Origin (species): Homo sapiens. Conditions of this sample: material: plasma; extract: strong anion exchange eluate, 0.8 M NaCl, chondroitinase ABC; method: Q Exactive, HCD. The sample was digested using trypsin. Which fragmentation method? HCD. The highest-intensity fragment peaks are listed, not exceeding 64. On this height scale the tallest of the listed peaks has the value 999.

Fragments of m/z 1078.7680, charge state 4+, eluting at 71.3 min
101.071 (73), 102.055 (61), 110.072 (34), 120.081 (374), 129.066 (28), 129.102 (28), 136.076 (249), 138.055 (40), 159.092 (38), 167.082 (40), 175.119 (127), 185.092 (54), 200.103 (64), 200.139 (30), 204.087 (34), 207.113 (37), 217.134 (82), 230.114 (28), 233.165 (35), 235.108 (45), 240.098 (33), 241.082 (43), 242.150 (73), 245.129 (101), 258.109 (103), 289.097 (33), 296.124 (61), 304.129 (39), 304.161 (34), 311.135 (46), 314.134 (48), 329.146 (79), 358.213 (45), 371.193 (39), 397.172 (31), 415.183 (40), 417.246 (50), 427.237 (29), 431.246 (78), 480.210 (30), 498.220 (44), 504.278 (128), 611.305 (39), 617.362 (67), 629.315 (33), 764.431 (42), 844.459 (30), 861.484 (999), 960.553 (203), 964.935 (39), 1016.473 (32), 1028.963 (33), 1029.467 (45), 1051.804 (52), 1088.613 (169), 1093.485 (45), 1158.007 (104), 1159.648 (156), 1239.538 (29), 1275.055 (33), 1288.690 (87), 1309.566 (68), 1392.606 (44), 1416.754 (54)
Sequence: PSETTLC(cam)QVAGWGHQFEGAEEYASFLQEAQVPFLSLER (secure)
Modifications: carbamidomethylation on C7
Calculated monoisotopic mass: 4311.0219 Da
Error: +4.9 ppm
Share of listed intensity explained: 92%
Taxon: Homo sapiens
Observed mass: 4311.043 Da
Order not fixed by the main ion series: P1-S2, T5-L6, C7-V9, A10-E17, G18-A19, S24-L26
Peak identities:
mz,ion
101.071,immonium Q
102.055,immonium E
110.072,immonium H
120.081,immonium F
129.066,internal AG
136.076,immonium Y
159.092,immonium W
167.082,b2-H2O
175.119,y1
185.092,b2
200.103,internal AQ
207.113,internal YA-CO
217.134,internal PF-CO
230.114,internal QE-CO
235.108,internal YA
240.098,internal QE-H2O
242.150,internal LQ
245.129,internal PF
258.109,internal QE
289.097,internal C(cam)Q
296.124,b3-H2O
304.161,y2
311.135,internal QEA-H2O
314.134,b3
329.146,internal QEA
358.213,internal PFL
371.193,internal LQE
397.172,b4-H2O
415.183,b4
417.246,y3
431.246,y7++
498.220,b5-H2O
504.278,y4
611.305,b6-H2O
617.362,y5
629.315,b6
764.431,y6
844.459,y7-NH3
861.484,y7
960.553,y8
964.935,b17++
1016.473,b9
1028.963,b19++
1029.467,b19++ 13C
1088.613,y9
1093.485,b20++
1158.007,b21++
1159.648,y10
1239.538,b22++
1275.055,b23++
1288.690,y11
1309.566,b24-H2O++
1416.754,y12